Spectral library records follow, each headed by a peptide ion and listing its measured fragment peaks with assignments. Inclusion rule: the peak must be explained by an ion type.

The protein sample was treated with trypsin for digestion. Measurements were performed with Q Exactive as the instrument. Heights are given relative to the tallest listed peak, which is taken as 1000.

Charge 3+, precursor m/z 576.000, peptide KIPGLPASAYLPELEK
102.056|65 = immonium E
129.103|718 = y1-H2O
136.076|1000 = immonium Y
147.113|173 = y1
225.161|14 = b2-NH3
238.119|126 = internal PAS-H2O
242.187|20 = b2
256.129|68 = internal PAS
258.145|130 = y2-H2O
268.166|237 = internal IPG
276.156|114 = y2
308.172|108 = y5²⁺
322.141|27 = internal SAY
327.167|55 = internal PASA
339.204|23 = internal GLPA
340.188|265 = internal LPE
389.240|213 = y3
436.255|97 = internal PGLPA
469.230|179 = internal PELE
481.350|121 = a5
490.232|41 = internal PASAY
492.319|67 = b5-NH3
509.350|199 = b5
518.285|104 = y4
523.292|17 = internal PGLPAS
597.319|32 = y5-H2O
615.336|878 = y5
677.435|25 = b7
728.420|161 = y6
746.456|40 = b8-H2O
835.503|66 = b9
891.481|92 = y7
998.569|34 = b10
1049.552|26 = y9
Reliability: firm, 99%

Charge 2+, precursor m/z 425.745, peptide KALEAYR
101.108|44 = a1
102.056|19 = immonium E
136.076|187 = immonium Y
157.109|12 = y1-H2O
157.134|84 = internal AL-CO
158.093|103 = y1-NH3
175.120|324 = y1
182.129|49 = b2-H2O
183.113|93 = b2-NH3
185.129|96 = internal AL
200.140|46 = b2
201.087|36 = internal EA
207.113|77 = internal AY-CO
215.140|21 = internal LE-CO
235.108|53 = internal AY
243.134|88 = internal LE
295.214|32 = b3-H2O
314.172|117 = internal ALE
321.157|163 = y2-NH3
338.185|19 = y2
385.209|37 = internal ALEA
392.194|105 = y3-NH3
409.220|293 = y3
520.253|25 = y4-H2O
538.263|308 = y4
634.321|28 = y5-NH3
651.348|658 = y5
704.381|16 = y6-H2O
722.385|1000 = y6
Reliability: firm, 99%

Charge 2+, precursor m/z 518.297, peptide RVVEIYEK
102.056|193 = immonium E
112.087|18 = immonium R-NH3
129.103|613 = y1-H2O
130.087|359 = y1-NH3
136.076|1000 = immonium Y
147.113|327 = y1
239.151|15 = b2-NH3
258.145|221 = y2-H2O
276.155|42 = y2
327.250|17 = a3
355.246|39 = b3
439.217|16 = y3
456.294|82 = a4
467.259|120 = b4-NH3
484.289|650 = b4
569.378|142 = a5
580.352|71 = b5-NH3
597.374|477 = b5
732.443|343 = a6
760.437|303 = b6
861.483|167 = a7
889.476|149 = b7
Reliability: firm, 98%